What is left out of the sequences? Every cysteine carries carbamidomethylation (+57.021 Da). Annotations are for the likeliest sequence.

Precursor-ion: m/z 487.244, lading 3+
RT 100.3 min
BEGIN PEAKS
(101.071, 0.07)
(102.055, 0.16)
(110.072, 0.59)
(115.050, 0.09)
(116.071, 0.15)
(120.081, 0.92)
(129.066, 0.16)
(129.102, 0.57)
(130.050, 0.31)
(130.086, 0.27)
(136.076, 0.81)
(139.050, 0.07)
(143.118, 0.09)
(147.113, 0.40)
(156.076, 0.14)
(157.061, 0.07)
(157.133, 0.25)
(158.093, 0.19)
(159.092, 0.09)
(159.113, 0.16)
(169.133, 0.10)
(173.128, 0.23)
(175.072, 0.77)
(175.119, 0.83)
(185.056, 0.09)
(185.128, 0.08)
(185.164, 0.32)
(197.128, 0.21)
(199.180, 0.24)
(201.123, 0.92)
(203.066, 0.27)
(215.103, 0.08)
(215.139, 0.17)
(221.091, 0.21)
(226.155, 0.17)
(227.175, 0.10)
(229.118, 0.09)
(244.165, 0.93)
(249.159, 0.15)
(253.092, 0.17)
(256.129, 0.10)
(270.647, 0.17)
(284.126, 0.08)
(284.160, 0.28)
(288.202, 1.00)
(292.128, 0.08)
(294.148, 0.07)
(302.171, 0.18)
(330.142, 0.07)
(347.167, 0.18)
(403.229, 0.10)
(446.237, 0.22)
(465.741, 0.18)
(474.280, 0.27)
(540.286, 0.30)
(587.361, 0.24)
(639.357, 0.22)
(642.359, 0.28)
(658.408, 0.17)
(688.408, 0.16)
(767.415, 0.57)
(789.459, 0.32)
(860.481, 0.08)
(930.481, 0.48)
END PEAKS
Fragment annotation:
y1 +R 175.119
y2 +L 288.202
y3 +D 403.229
y4 +H 540.286
y4^2+ 270.647
y5 +V 639.357
y7 +GA 767.415
y8 +Y 930.481
y8^2+ 465.741
b2 +DS 203.066
y1-NH3 158.093
b2-H2O 185.056
b3-H2O 284.126
a2 175.072
internal-YGA 292.128
Imm-H 110.072
Imm-Y 136.076
ID: DSVDIYGAVHDLR, probability 0.99
Mods: none
Monoisotopic mass: 1458.7103 Da
Explained intensity: 38%
Bonds covered: 8 of 12
Protein: Receptor-type tyrosine-protein phosphatase beta (PTPRB, P23467)
Residues: 1928-1940
Species: Homo sapiens
Order not shown by the fragments: D1-S2, V3-I5, G7-A8

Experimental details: Sample: Homo sapiens. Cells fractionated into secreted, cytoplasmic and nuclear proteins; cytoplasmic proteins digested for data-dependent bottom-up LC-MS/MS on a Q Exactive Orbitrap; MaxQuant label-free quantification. Sample conditions: strain: HUVEC (primary human umbilical vein endothelial cells); material: endothelial cells; extract: cytoplasmic protein fraction; treatment: untreated control; method: Q Exactive, data-dependent acquisition, label-free. Peptides were produced with trypsin as the protease. Precursors were fragmented using HCD.